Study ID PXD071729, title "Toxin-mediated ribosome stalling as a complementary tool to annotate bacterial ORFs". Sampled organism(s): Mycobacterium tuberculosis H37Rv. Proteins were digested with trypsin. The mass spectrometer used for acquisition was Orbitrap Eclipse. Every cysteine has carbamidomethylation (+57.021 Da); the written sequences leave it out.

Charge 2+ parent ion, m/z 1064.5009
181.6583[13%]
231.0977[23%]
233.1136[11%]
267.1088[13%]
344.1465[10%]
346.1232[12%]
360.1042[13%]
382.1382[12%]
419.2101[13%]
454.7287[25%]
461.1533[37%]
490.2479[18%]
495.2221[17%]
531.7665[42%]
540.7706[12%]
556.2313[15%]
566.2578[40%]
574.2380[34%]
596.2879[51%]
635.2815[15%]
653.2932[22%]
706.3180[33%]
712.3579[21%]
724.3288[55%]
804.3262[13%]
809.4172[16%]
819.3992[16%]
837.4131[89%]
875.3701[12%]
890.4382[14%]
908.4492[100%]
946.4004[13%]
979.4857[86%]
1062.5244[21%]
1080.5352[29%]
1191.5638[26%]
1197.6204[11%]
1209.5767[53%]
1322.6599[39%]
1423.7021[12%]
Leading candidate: HEDLASALAATELTEDDLVD
How sure: very high
PTMs: none | Molecular formula: C89H142N22O38 | Calculated monoisotopic mass: 2126.9855 Da | Matched intensity: 87% | Cleavages seen: 14 of 19 | Protein match: SnoaL-like domain-containing protein (Rv0333, O33273) | Position in protein: 105-124 | Observed mass: 2126.987 Da | Residues whose order the peaks leave open: H1-E2, E15-L18, V19-D20
Fragment ions: 231.0977 [int TE] | 233.1136 [y2] | 267.1088 [b2] | 344.1465 [int DDL] | 346.1232 [int TED] | 360.1042 [int EDD] | 382.1382 [b3] | 461.1533 [int TEDD] | 490.2479 [b10^2] | 495.2221 [b4] | 531.7665 [b11-H2O^2] | 540.7706 [b11^2] | 566.2578 [b5] | 596.2879 [b12-H2O^2] | 635.2815 [b6-H2O] | 653.2932 [b6] | 706.3180 [b7-H2O] | 712.3579 [b14^2] | 724.3288 [b7] | 809.4172 [a8] | 819.3992 [b8-H2O] | 837.4131 [b8] | 890.4382 [b9-H2O] | 908.4492 [b9] | 979.4857 [b10] | 1062.5244 [b11-H2O] | 1080.5352 [b11] | 1191.5638 [b12-H2O] | 1209.5767 [b12] | 1322.6599 [b13] | 1423.7021 [b14]